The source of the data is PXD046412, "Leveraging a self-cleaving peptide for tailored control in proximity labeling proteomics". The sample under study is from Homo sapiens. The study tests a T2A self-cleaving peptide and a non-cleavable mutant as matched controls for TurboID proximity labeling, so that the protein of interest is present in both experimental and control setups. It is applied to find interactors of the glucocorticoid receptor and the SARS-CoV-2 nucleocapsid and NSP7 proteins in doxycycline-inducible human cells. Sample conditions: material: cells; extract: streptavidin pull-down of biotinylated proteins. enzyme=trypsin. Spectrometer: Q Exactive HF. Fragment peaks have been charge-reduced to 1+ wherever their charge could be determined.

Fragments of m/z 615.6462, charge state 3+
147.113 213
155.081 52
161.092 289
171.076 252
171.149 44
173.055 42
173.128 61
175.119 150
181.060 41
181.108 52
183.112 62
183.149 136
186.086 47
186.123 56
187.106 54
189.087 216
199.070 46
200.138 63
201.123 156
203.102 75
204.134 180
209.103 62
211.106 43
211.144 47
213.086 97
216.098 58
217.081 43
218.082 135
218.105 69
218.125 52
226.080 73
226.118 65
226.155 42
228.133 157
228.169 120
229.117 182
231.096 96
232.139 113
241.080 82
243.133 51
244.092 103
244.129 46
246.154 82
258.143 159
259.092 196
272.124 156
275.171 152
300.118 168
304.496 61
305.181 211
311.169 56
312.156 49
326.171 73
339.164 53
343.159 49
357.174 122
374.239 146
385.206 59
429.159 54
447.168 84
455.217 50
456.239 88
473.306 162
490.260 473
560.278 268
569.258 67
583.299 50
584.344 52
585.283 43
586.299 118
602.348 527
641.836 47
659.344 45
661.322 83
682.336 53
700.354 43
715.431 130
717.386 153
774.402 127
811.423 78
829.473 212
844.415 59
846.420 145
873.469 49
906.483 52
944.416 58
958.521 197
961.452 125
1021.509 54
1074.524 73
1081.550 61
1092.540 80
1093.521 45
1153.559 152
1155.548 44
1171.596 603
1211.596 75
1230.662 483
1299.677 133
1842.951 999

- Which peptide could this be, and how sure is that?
  STEEVKPIDENLGQTGK, very strong

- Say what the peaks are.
  147.113: y1+; 204.134: y2+; 305.181: y3+; 490.260: y5+; 717.386: y7+; 846.420: y8+; 961.452: y9+; 1074.524: y10+; 1171.596: y11+; 586.299: y11++; 1299.677: y12+; 189.087: b2+; 447.168: b4+; 186.123: y2-H2O+; 187.106: y2-NH3+; 700.354: y7-NH3+; 944.416: y9-NH3+; 641.836: y12-NH3++; 171.076: b2-H2O+; 300.118: b3-H2O+; 429.159: b4-H2O+; 161.092: a2+; 326.171: internal PID; 339.164: internal ENL-H2O; 357.174: internal ENL; 569.258: internal PIDEN; 682.336: internal PIDENL

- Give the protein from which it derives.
  Acyl-CoA-binding domain-containing protein 5 (ACBD5, Q5T8D3), residues 262 to 278.